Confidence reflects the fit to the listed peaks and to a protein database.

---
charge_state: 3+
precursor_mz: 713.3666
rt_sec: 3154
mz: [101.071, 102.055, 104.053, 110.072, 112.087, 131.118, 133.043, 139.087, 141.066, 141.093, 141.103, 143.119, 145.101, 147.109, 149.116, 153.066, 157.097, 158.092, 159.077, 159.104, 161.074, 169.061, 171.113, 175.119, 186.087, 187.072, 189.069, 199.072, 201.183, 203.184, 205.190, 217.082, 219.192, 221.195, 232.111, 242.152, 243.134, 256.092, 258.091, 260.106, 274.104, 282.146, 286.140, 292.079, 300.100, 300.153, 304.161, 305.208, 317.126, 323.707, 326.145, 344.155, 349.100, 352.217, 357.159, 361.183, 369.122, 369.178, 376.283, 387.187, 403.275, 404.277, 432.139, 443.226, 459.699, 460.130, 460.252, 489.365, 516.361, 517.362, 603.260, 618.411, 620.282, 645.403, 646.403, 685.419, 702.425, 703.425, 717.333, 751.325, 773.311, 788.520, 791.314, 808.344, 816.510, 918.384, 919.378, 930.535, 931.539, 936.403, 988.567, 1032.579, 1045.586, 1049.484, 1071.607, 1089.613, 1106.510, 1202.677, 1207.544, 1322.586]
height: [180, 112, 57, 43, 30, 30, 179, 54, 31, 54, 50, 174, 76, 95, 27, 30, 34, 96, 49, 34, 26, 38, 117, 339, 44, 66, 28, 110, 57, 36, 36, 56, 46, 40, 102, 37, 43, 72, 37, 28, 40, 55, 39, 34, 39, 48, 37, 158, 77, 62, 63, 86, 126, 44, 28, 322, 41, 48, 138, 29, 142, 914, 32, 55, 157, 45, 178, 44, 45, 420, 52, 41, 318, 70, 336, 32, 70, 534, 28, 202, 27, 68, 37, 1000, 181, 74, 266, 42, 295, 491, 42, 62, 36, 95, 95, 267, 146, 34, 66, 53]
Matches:
1. (itraq8)-VIEGLDTGLQGMC(cam)VGER	99%
Monoisotopic mass: 2137.0814 Da
Precursor mass error: -1.6 ppm
Bonds covered: 16 of 16
Neutral mass: 2137.078 Da
Interpreted peaks:
- 101.07: immonium Q
- 102.06: immonium E
- 104.05: immonium M
- 112.09: immonium R-17
- 133.04: immonium C(cam)
- 141.07: int. TG-18
- 143.12: int. GL-28
- 157.10: int. VG
- 158.09: y1-17
- 159.08: int. TG
- 161.07: int. GM-28
- 169.06: int. EG-18
- 171.11: int. GL
- 175.12: y1
- 186.09: int. QG
- 187.07: int. EG
- 189.07: int. GM
- 199.07: int. DT-18
- 217.08: int. DT
- 232.11: int. C(cam)V-28
- 243.13: int. IE
- 256.09: int. DTG-18
- 260.11: int. C(cam)V
- 274.10: int. DTG
- 282.15: int. IEG-18
- 286.14: int. GLD
- 292.08: int. MC(cam)
- 300.15: int. IEG
- 304.16: y2
- 317.13: int. QGM
- 344.16: y3-17
- 349.10: int. GMC(cam)
- 361.18: y3
- 376.28: a1
- 387.19: int. GLDT
- 404.28: b1
- 443.23: y4-17
- 459.70: y8-18^2
- 460.25: y4
- 489.37: a2
- 517.36: b2
- 603.26: y5-17
- 618.41: a3
- 620.28: y5
- 646.40: b3
- 685.42: b4-18
- 703.43: b4
- 751.33: y6
- 788.52: a5
- 791.31: y7-17
- 808.34: y7
- 816.51: b5
- 918.38: y8-18
- 919.38: y8-17
- 931.54: b6
- 936.40: y8
- 1032.58: b7
- 1049.48: y9
- 1071.61: b8-18
- 1089.61: b8
- 1106.51: y10
- 1202.68: b9
- 1207.54: y11
- 1322.59: y12

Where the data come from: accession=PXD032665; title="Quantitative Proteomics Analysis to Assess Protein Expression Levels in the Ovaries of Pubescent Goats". The sample material stems from Capra hircus. For digestion, trypsin was used. Acquisition was done on Q Exactive HF.